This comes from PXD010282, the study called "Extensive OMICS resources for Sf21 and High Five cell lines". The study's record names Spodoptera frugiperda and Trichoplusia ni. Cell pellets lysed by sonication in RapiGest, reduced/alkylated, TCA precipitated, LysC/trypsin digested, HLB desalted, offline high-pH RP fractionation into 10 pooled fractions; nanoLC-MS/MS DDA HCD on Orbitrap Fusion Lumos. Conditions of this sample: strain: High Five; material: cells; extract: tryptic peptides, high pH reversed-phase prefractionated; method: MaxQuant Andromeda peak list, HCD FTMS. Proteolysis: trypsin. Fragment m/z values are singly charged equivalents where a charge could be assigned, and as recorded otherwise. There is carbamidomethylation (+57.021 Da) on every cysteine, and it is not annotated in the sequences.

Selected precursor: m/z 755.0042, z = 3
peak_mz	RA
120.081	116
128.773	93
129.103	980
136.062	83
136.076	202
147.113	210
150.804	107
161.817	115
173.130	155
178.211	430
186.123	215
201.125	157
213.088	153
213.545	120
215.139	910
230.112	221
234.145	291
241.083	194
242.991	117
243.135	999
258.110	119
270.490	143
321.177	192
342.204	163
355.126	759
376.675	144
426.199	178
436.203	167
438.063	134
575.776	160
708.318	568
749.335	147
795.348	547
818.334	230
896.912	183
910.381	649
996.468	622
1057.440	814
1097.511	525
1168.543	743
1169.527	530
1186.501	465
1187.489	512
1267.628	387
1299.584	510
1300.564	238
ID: QENVDSYKLEFDSGSQDSSK
Estimated confidence: near certain, 99%
Modifications: none
Precursor mass error: -0.7 ppm
Matched intensity: 60%
Backbone bonds with an ion: 12 of 19
Protein match: DNA-binding protein RFXANK-like (LOC113492422, A0A7E5VBM7)
Position in protein: 18-37
Species: Trichoplusia ni
Observed mass: 2261.991 Da
Ion assignments: 147.113 is y1; 234.145 is y2; 321.177 is y3; 436.203 is y4; 708.318 is y7; 795.348 is y8; 910.381 is y9; 1057.440 is y10; 1186.501 is y11; 1299.584 is y12; 896.912 is y16^2; 258.110 is b2; 129.103 is y1-H2O; 241.083 is b2-NH3; 355.126 is b3-NH3; 818.334 is b7-H2O; 230.112 is a2; 749.335 is precursor-NH3^3; 215.139 is LE-CO internal; 243.135 is LE internal; 120.081 is imm(F); 136.076 is imm(Y)